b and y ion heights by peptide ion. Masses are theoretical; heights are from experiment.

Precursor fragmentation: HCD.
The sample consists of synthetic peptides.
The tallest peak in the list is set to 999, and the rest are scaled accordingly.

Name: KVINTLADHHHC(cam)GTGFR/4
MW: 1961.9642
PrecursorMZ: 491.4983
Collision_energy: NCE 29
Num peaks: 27
175.119 70 y1
341.255 40 b3
349.158 70 y6 2+
370.167 200 y9 3+
379.209 80 y3
417.687 190 y7 2+
432.188 90 y11 3+
455.298 70 b4
469.883 30 y12 3+
476.238 70 b12 3+
480.257 90 y4
486.217 260 y8 2+
537.278 200 y5
541.580 80 y14 3+
554.746 400 y9 2+
556.345 280 b5
565.309 30 b10 2+
579.274 210 y15 3+
612.260 220 y10 2+
647.778 999 y11 2+
697.309 190 y6
704.320 160 y12 2+
754.844 190 y13 2+
811.866 300 y14 2+
834.368 190 y7
868.408 30 y15 2+
971.426 70 y8

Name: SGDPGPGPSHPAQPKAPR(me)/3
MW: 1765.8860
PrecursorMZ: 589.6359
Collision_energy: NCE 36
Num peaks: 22
145.061 200 b2
189.135 160 y1
260.088 230 b3
286.187 40 y2
291.690 140 y5 2+
357.140 30 b4
357.224 100 y3
414.162 50 b5
439.764 440 y8 2+
485.319 80 y4
508.293 100 y9 2+
551.809 50 y10 2+
582.372 699 y5
600.336 350 y11 2+
628.847 549 y12 2+
677.373 739 y13 2+
705.884 839 y14 2+
710.431 110 y6
754.410 320 y15 2+
781.468 100 y7
878.521 999 y8
1015.580 50 y9

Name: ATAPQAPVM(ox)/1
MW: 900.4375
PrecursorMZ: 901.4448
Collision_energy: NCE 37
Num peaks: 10
166.053 500 y1
173.092 10 b2
244.129 30 b3
265.122 310 y2
341.182 20 b4
362.174 999 y3
433.212 330 y4
469.241 50 b5
540.278 30 b6
658.323 40 y6

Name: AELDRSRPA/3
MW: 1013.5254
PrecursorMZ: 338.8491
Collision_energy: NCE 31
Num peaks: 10
187.108 549 y2
201.087 130 b2
293.675 450 y5 2+
343.209 60 y3
351.188 160 y6 2+
407.730 999 y7 2+
430.241 280 y4
463.246 240 b8 2+
472.251 749 y8 2+
586.342 100 y5

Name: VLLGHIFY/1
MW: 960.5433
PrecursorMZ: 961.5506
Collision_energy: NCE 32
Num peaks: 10
213.160 50 b2
329.150 20 y2
383.265 20 b4
520.324 999 b5
579.293 90 y4
633.408 539 b6
636.314 50 y5
749.398 60 y6
780.477 130 b7
862.482 20 y7

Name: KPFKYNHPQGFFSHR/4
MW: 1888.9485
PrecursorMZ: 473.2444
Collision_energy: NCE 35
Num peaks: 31
156.593 101 y2 2+
175.119 746 y1
200.109 126 y3 2+
226.155 76 b2
273.643 114 y4 2+
312.178 316 y2
325.831 152 y8 3+
338.184 51 b8 3+
373.223 76 b3
399.210 999 y3
399.877 51 b10 3+
458.245 152 b7 2+
488.243 468 y8 2+
506.585 63 y12 3+
506.772 63 b8 2+
546.278 645 y4
555.608 63 y13 3+
556.773 76 y9 2+
570.801 51 b9 2+
587.958 164 y14 3+
599.312 228 b10 2+
613.794 63 y10 2+
672.846 139 b11 2+
693.347 101 y5
695.326 202 y11 2+
750.368 392 y6
759.373 392 y12 2+
832.908 202 y13 2+
878.427 190 y7
975.480 392 y8
1112.538 38 y9

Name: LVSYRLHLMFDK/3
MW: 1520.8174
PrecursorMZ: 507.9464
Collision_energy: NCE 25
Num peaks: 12
147.113 20 y1
213.160 100 b2
262.140 10 y2
409.208 20 y3
435.253 30 b7 2+
491.795 10 b8 2+
540.249 20 y4
611.824 30 y9 2+
653.333 30 y5
655.340 999 y10 2+
688.363 50 b11 2+
704.874 210 y11 2+

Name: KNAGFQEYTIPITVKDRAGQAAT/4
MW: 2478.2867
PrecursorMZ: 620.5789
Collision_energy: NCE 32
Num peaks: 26
120.066 170 y1
191.103 40 y2
243.145 30 b2
314.182 40 b3
323.669 70 b6 2+
371.204 120 b4
388.190 60 b7 2+
447.220 30 y5
459.244 10 y9 2+
518.272 250 b5
520.246 50 b9 2+
559.302 90 y11 2+
615.844 30 y12 2+
646.331 140 b6
664.370 999 y13 2+
674.358 30 y7
720.912 140 y14 2+
771.436 170 y15 2+
775.373 190 b7
789.385 50 y8
852.968 110 y16 2+
917.480 110 y9
938.437 20 b8
1016.548 30 y10
1039.484 30 b9
1117.596 40 y11

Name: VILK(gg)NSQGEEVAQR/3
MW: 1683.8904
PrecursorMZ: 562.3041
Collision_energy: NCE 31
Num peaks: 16
175.119 190 y1
213.160 639 b2
303.178 140 y2
326.244 60 b3
374.215 599 y3
473.283 440 y4
568.382 30 b4
602.326 509 y5
680.334 470 y11 2+
731.368 260 y6
736.876 839 y12 2+
788.390 999 y7
793.418 90 y13 2+
916.448 180 y8
1003.480 300 y9
1117.523 579 y10